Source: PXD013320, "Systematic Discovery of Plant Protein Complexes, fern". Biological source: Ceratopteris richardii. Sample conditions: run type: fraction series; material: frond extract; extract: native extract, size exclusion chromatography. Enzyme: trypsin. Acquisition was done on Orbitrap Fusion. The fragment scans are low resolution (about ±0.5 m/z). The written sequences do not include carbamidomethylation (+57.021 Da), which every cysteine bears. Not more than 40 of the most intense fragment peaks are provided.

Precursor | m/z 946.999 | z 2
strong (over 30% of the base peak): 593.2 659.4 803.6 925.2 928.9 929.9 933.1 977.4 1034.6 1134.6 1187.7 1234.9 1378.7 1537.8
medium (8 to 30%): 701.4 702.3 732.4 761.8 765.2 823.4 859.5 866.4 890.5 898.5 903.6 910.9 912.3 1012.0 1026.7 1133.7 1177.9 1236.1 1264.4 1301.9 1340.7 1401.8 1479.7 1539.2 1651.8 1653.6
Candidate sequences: {"IKDGTGSTVGGTIITSTER": 0.99}
Modified residues: none | Calculated monoisotopic mass: 1891.9851 Da | Backbone bonds with an ion: 11 of 18 | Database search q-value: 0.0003 | Organism: Ceratopteris richardii | Measured neutral mass: 1891.983 Da
Marked peaks: 593.2 -> y5, 977.4 -> y9, 1034.6 -> y10, 1133.7 -> y11, 1234.9 -> y12, 1378.7 -> y14, 1479.7 -> y15, 1651.8 -> y17, 890.5 -> y18 2+, 659.4 -> b7, 859.5 -> b9, 1187.7 -> b13, 1401.8 -> b15, 701.4 -> b15 2+, 903.6 -> y8-NH3, 898.5 -> b10-H2O, 732.4 -> a8, 1236.1 -> y12 M+1